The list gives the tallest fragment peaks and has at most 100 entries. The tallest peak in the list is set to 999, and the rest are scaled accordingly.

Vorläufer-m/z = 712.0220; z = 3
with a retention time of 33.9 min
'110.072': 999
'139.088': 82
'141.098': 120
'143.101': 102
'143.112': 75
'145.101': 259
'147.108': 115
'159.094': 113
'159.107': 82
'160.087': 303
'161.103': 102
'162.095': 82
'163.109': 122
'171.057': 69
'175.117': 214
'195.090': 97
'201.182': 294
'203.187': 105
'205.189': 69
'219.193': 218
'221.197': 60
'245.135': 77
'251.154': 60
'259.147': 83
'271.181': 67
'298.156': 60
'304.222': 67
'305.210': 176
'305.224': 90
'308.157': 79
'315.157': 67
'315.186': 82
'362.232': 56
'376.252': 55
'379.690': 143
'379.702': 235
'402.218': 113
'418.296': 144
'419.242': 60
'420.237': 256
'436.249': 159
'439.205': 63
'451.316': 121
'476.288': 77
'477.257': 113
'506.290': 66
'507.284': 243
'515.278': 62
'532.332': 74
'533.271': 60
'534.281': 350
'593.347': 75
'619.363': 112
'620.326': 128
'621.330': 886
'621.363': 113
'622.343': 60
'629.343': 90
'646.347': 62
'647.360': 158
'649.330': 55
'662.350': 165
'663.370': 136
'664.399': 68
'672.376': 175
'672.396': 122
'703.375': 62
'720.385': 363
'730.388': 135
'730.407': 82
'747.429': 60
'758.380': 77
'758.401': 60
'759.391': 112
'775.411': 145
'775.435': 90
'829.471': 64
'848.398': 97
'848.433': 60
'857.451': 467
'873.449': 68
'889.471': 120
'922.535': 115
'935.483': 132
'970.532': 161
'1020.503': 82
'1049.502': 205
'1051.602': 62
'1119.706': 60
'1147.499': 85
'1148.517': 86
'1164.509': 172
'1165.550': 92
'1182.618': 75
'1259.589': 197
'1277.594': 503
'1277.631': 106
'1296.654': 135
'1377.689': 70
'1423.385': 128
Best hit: [iTRAQ8plex]-MANHVLDNSGEWSLTR
Reliability: 99%
Mods: an iTRAQ 8-plex tag on the N-terminus | Elemental formula: C84[13C]7H144N27[15N]O29S | Mass error: -6.5 ppm | Matched intensity: 44% | Protein match: Dephospho-CoA kinase domain-containing protein (Dcakd, Q8BHC4) | Protein's organism: Mus musculus | Measured neutral mass: 2133.044 Da | Residues whose order the peaks leave open: N8-S9, G10-E11, S13-T15
Interpreted peaks: 175.12 y1 +R, 476.29 y4 +SLT, 662.35 y5 +W, 848.43 y7 +GE, 1049.50 y9 +NS, 1164.51 y10 +D, 1277.59 y11 +L, 436.25 b1 +[iTRAQ8plex]-M, 507.28 b2 +A, 621.33 b3 +N, 758.40 b4 +H, 379.70 b4++, 857.45 b5 +V, 970.53 b6 +L, 1147.50 y10-NH3, 1259.59 y11-H2O, 420.24 b5-H2O++, 477.26 b6-NH3++, 534.28 b7-H2O++, 593.35 a3, 730.39 a4, 110.07 imm H, 159.09 imm W, 305.21 tag ion

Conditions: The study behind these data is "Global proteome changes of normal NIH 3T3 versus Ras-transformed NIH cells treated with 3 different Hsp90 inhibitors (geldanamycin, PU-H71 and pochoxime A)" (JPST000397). The origin of the sample is Mus musculus. The proteins underwent trypsin digestion. Instrument | TripleTOF 5600.